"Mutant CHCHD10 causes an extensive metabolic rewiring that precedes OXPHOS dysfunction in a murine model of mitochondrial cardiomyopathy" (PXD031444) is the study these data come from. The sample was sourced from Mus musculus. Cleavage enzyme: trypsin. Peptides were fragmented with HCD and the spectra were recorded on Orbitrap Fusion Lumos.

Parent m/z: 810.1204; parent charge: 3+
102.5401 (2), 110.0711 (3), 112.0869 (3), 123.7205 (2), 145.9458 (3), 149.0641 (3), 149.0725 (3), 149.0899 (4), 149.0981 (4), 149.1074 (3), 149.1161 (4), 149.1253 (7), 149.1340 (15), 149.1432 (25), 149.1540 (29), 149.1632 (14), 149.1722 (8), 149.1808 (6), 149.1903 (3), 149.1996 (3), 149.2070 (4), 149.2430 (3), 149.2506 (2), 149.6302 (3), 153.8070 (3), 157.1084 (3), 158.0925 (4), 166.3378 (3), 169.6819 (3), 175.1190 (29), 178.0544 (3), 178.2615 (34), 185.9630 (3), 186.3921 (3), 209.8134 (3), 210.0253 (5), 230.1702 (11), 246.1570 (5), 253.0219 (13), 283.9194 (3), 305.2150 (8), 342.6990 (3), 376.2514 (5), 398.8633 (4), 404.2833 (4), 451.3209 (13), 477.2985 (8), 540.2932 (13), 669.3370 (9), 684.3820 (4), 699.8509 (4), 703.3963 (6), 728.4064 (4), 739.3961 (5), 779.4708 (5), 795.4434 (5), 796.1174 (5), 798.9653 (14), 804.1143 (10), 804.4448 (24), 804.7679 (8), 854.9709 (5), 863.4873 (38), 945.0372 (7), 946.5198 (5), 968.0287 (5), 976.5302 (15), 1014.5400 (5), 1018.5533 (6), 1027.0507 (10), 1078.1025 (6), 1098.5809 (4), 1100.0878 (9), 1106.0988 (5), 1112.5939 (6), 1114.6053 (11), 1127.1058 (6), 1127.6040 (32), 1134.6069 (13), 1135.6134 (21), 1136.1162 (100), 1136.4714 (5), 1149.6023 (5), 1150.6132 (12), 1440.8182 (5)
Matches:
1. [+304.2071]-ATPEERPK[+304.2071]LEEFFAR: confident, 99%
Mods: a TMTpro tag on the N-terminus and a TMTpro tag on K8
Precursor error: -0.6 ppm
Share of listed intensity explained: 29%
Bonds covered: 9 of 14
Protein: Glucose-6-phosphate 1-dehydrogenase X (G6pdx, Q00612)
Residues: 90-104
Residues the ladder does not order: P3-E4, P7-E10
Identified fragments: y1 (175.1190), y2 (246.1570), y4 (540.2932), y5 (669.3370), y9 (1440.8182), y10^2+ (798.9653), y11^2+ (863.4873), y13^2+ (976.5302), y14^2+ (1027.0507), b1 (376.2514), b2 (477.2985), b4 (703.3963), b11^2+ (945.0372), y1-18 (157.1084), y1-17 (158.0925), y11-17^2+ (854.9709), y13-17^2+ (968.0287), p-18^3+ (804.1143), p-17^3+ (804.4448), imm R-17 (112.0869), whole tag (305.2150)